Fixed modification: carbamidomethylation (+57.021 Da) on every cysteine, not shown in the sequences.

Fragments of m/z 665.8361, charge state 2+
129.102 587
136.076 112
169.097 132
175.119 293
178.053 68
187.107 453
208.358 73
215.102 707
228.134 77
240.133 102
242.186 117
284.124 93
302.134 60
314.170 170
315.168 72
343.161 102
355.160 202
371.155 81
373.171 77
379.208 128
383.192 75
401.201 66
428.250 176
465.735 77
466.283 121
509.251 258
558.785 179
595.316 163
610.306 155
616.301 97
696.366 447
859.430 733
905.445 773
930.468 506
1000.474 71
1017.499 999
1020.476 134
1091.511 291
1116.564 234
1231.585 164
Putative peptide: VDVSAYTEYKR (confidence 99%)
Formula: C59H91N15O20; Mass error: +0.9 ppm; Intensity explained: 65%; Backbone bonds with an ion: 9 of 10; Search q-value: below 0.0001; Observed mass: 1329.658 Da; Stretches of unproven order: Y9-K10
Assigned peaks: {"immonium Y": 136.076, "y(1)": 175.119, "a(2)": 187.107, "b(2)": 215.102, "internal DVS-18": 284.124, "internal DVS": 302.134, "b(3)": 314.170, "internal DVSA": 373.171, "b(4)-18": 383.192, "b(4)": 401.201, "y(7)^2": 465.735, "y(3)": 466.283, "y(8)^2": 509.251, "y(9)^2": 558.785, "y(4)": 595.316, "y(10)^2": 616.301, "y(5)": 696.366, "y(6)": 859.430, "y(7)": 930.468, "y(8)-17": 1000.474, "y(8)": 1017.499, "y(9)": 1116.564, "y(10)": 1231.585}

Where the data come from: Sample: Amycolatopsis mediterranei S699. Conditions of this sample: material: cells. The protease used was trypsin. Measured on Q Exactive.